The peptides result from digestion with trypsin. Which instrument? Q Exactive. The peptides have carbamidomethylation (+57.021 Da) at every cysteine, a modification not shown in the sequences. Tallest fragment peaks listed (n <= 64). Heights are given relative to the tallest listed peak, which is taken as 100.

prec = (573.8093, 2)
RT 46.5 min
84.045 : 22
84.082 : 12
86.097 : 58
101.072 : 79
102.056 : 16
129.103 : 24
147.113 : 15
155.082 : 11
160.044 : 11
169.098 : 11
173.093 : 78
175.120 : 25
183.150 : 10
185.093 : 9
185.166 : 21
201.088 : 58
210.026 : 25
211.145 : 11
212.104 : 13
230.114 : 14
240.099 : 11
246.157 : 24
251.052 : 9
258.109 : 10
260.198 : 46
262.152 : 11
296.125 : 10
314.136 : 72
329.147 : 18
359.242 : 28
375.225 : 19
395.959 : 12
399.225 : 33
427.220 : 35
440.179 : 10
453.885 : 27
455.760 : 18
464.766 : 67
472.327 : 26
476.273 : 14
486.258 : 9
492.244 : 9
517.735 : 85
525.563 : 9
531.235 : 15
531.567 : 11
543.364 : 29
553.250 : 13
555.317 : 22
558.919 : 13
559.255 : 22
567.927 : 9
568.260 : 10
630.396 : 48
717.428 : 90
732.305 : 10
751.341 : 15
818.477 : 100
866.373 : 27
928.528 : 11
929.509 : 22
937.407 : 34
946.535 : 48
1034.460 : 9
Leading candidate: AEQTSSALLAR
Est. probability: 99%
Calculated monoisotopic mass: 1145.6041 Da | Backbone bonds with an ion: 9 of 10 | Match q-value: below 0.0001 | Neutral mass: 1145.604 Da
What each peak is: {"E-H2O immonium": 84.045, "L/I immonium": 86.097, "Q immonium": 101.072, "E immonium": 102.056, "a2": 173.093, "y1": 175.120, "b2": 201.088, "int(QT-H2O)": 212.104, "int(QT)": 230.114, "int(EQ-H2O)": 240.099, "y2": 246.157, "int(EQ)": 258.109, "b3": 329.147, "y3": 359.242, "y9-H2O^2": 464.766, "y4": 472.327, "y5": 543.364, "y6": 630.396, "y7": 717.428, "y8": 818.477, "y9-H2O": 928.528, "y9-NH3": 929.509, "y9": 946.535}
Probably mixed in: LPADCVTESR (2+, m/z 574.28): b2 211.145, y2 262.152, y4 492.244, y6 751.341, y7 866.373, y8 937.407, y9 1034.460